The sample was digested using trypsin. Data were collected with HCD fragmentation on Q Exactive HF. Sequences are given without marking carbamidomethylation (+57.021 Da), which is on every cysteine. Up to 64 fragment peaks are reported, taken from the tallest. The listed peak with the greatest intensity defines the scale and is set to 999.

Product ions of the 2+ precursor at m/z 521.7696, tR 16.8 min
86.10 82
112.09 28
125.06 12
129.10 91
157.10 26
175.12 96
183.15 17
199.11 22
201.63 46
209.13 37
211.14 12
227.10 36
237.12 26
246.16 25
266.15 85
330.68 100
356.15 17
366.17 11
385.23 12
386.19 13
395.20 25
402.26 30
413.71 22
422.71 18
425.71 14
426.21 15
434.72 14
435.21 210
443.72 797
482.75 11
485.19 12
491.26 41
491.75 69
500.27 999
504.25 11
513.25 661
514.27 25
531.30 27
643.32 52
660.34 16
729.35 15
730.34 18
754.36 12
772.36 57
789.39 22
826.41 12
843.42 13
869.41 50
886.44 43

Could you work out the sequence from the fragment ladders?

At charge 2+, a precursor m/z of 521.7696 gives a neutral mass of 1041.525 Da.

y ladder (C-terminus first), start = water + proton (19.018):
y1 175.12: +156.10 = R
y2 246.16: +71.04 = A
y3 402.26: +156.10 = R
y4 531.30: +129.04 = E
y5 660.34: +129.04 = E
y6 789.39: +129.05 = E
y7 886.44: +97.05 = P
From: last y ion; to: whole peptide (MH+); difference: 156.09 = maybe R, or G + V; order not shown

That gives <156.09>PEEERAR; these steps do not settle the rest.

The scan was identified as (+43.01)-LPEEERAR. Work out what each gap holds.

- (+43.01)-L: calculated 156.090, observed 156.09
The whole peptide comes to 1041.520 Da, against 1041.525 measured.

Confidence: probable
Peak annotations:
86.10 → imm L/I
112.09 → imm R-NH3
129.10 → a1
157.10 → b1
175.12 → y1
199.11 → int. PE-CO
227.10 → int. PE
246.16 → y2
266.15 → y4++
330.68 → y5++
356.15 → int. PEE
385.23 → y3-NH3
386.19 → y6-H2O++
395.20 → y6++
402.26 → y3
425.71 → b7-H2O++
435.21 → y7-NH3++
443.72 → y7++
485.19 → int. PEEE
513.25 → p-NH3++
514.27 → y4-NH3
531.30 → y4
643.32 → y5-NH3
660.34 → y5
772.36 → y6-NH3
789.39 → y6
869.41 → y7-NH3
886.44 → y7